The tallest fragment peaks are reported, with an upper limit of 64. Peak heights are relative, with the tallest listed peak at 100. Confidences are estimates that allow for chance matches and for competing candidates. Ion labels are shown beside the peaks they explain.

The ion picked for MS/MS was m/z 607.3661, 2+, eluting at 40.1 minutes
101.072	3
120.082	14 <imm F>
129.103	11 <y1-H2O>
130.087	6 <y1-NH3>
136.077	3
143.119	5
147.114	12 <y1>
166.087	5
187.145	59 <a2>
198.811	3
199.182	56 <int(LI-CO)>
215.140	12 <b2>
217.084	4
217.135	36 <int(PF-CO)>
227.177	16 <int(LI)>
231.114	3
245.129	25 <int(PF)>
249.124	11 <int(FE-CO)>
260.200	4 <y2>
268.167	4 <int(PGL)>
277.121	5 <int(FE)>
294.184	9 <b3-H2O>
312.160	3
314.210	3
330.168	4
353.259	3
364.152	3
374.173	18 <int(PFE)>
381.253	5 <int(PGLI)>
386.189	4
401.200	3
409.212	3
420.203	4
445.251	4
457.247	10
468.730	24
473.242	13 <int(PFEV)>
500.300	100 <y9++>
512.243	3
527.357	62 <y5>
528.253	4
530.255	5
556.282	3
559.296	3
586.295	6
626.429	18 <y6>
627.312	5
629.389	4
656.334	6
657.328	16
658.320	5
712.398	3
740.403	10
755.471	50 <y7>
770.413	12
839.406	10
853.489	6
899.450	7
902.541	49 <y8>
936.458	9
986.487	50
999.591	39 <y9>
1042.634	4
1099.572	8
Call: TLPFEVPGLIK (confidence 99%)
Molecular formula: C59H96N12O15
Theoretical neutral mass: 1212.7118 Da
Share of listed intensity explained: 70%
Backbone bonds with an ion: 7 of 10
Order taken from the database: T1-L2, P7-L9

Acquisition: Species of origin: Desulfofundulus sp. TPOSR. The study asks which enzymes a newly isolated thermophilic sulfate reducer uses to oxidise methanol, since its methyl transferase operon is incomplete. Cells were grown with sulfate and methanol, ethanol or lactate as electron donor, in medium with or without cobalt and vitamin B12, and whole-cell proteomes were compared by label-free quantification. Conditions of this sample: strain: TPOSR (DSM 110707); genome: GCF_011393055.1; material: cells; time: mid-exponential phase. Proteins were subjected to digestion with trypsin. Fragmentation was carried out by HCD, with Orbitrap Exploris 480 as the instrument.